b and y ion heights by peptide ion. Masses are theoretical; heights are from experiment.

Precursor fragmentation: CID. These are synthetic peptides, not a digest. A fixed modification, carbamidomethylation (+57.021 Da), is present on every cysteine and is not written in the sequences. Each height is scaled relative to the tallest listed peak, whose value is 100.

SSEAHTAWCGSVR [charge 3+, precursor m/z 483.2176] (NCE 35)
175.0713 12 b2
209.6241 1 y4^2
274.1874 4 y2
289.6394 22 y5^2
304.1139 2 b3
342.6510 3 b7^2
361.2194 8 y3
375.1510 2 b4
382.6790 25 y6^2
418.2408 89 y4
435.6907 27 b8^2
468.7214 10 y8^2
512.2100 3 b5
515.7060 56 b9^2
537.2509 5 y9^2
544.2167 4 b10^2
572.7695 27 y10^2
578.2715 42 y5
587.7327 3 b11^2
613.2576 2 b6
637.2670 100 b12^2
680.8068 14 y12^2
684.2947 17 b7
764.3508 10 y6
835.3879 2 y7
870.3741 10 b8

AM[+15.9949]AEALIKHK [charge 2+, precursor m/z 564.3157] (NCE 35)
219.0798 35 b2
284.1717 67 y2
290.1169 20 b3
355.2396 14 y6^2
412.2667 49 y3
419.1595 20 b4
419.7609 6 y7^2
455.2794 37 y8^2
490.1966 14 b5
491.2629 14 b9^2
525.3508 51 y4
528.7972 35 y9^2
603.2807 43 b6
638.4348 37 y5
709.4719 71 y6
716.3647 59 b7
838.5145 35 y7
844.4597 14 b8
909.5516 100 y8
981.5186 10 b9

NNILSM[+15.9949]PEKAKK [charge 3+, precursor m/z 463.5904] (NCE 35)
229.0931 19 b2
342.1772 25 b3
350.7213 2 y6^2
424.2390 3 y7^2
455.2613 4 b4
467.7549 7 y8^2
524.2970 100 y9^2
580.8390 60 y10^2
621.8292 1 b11^2
637.8605 4 y11^2
700.4352 3 y6

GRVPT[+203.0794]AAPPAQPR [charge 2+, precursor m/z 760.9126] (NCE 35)
214.1299 6 b2
272.1717 18 y2
313.1983 11 b3
333.1901 3 y6^2
368.7086 4 y7^2
400.2303 3 y3
410.2510 1 b4
428.7298 1 b7^2
471.2674 3 y4
525.7825 1 b9^2
556.2908 2 y9^2
568.3202 7 y5
604.8171 4 y10^2
625.3304 3 b11^2
654.3513 4 y11^2
665.3729 100 y6
673.8568 4 b12^2
714.3781 5 b5
732.4019 9 y12^2
736.4100 27 y7
785.4152 6 b6
807.4471 17 y8
856.4523 38 b7
953.5051 2 b8
1050.5579 1 b9
1111.5742 2 y9
1121.5950 27 b10
1208.6270 78 y10
1249.6536 83 b11
1307.6954 47 y11
1346.7063 10 b12

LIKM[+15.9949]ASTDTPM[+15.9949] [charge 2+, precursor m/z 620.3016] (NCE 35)
227.1754 3 b2
263.1060 76 y2
330.6911 1 b6^2
355.2704 3 b3
364.1537 20 y3
479.1806 11 y4
489.2522 6 b9^2
502.3058 7 b4
507.2175 15 y9^2
537.7786 6 b10^2
563.7596 7 y10^2
573.3429 29 b5
580.2283 22 y5
660.3749 21 b6
667.2603 20 y6
738.2974 4 y7
761.4226 21 b7
876.4495 30 b8
885.3328 10 y8
977.4972 100 b9
1013.4278 22 y9

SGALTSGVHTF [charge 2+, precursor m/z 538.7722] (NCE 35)
166.0863 14 y1
216.0979 27 b3
267.1339 8 y2
280.6450 8 y5^2
329.1819 30 b4
404.1928 41 y3
405.7089 8 b9^2
430.2296 30 b5
431.2269 11 y8^2
456.2327 14 b10^2
466.7455 14 y9^2
495.2562 14 y10^2
503.2613 14 y4
517.2617 35 b6
560.2827 49 y5
574.2831 5 b7
647.3148 92 y6
673.3515 38 b8
748.3624 100 y7
810.4105 11 b9
861.4465 22 y8
911.4581 8 b10
932.4836 3 y9

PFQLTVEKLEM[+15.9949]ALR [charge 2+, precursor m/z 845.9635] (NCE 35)
373.1870 67 b3
486.2711 25 b4
506.2755 17 y4
587.3188 17 b5
635.3181 100 y5
686.3872 17 b6
723.9029 25 y12^2
748.4022 67 y6
797.4371 50 y13^2
815.4298 58 b7
876.4971 58 y7
943.5247 25 b8
1005.5397 100 y8
1056.6088 42 b9
1104.6082 58 y9
1185.6514 33 b10
1205.6559 83 y10
1318.7399 42 y11
1516.8080 17 b13

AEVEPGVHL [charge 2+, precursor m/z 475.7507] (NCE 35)
201.0870 54 b2
261.6554 3 y5^2
269.1608 7 y2
300.1554 21 b3
375.7109 28 y7^2
410.2034 6 b8^2
425.2507 3 y4
429.1980 47 b4
440.2322 3 y8^2
522.3035 100 y5
651.3461 44 y6
682.3406 6 b7
750.4145 87 y7